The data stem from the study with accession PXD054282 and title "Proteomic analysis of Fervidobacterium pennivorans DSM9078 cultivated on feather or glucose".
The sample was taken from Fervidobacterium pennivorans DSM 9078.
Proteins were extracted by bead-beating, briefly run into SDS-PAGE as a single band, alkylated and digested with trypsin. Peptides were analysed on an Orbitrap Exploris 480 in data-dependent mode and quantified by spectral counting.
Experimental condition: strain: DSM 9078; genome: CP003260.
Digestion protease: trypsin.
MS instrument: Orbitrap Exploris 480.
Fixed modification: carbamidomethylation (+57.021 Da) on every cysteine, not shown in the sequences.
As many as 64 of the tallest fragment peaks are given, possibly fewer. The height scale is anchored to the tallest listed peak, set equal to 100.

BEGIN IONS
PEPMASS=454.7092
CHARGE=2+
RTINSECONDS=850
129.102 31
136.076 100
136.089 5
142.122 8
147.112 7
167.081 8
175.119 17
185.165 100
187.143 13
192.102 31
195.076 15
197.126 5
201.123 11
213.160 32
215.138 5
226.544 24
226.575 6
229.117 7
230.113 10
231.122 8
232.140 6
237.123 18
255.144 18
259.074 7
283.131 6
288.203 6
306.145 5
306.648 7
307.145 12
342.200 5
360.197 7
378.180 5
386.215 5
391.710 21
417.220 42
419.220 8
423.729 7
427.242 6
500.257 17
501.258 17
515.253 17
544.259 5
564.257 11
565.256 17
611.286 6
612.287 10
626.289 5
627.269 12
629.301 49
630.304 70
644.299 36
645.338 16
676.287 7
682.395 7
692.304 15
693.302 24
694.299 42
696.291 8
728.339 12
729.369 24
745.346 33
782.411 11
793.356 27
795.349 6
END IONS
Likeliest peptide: YTEERPN
Probability correct: 0.90
Runners-up: n/a
PTMs: none | Calculated mass: 907.4036 Da | Mass error: +0.3 ppm | Bonds covered: 5 of 6 | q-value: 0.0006 | Species: Fervidobacterium pennivorans | Specificity: one end was not made by the enzyme | Stretches of unproven order: P6-N7
Identified fragments: 230.113 y2, 386.215 y3, 515.253 y4, 644.299 y5, 745.346 y6, 626.289 y5-H2O, 627.269 y5-NH3, 237.123 a2, 136.076 Imm-Y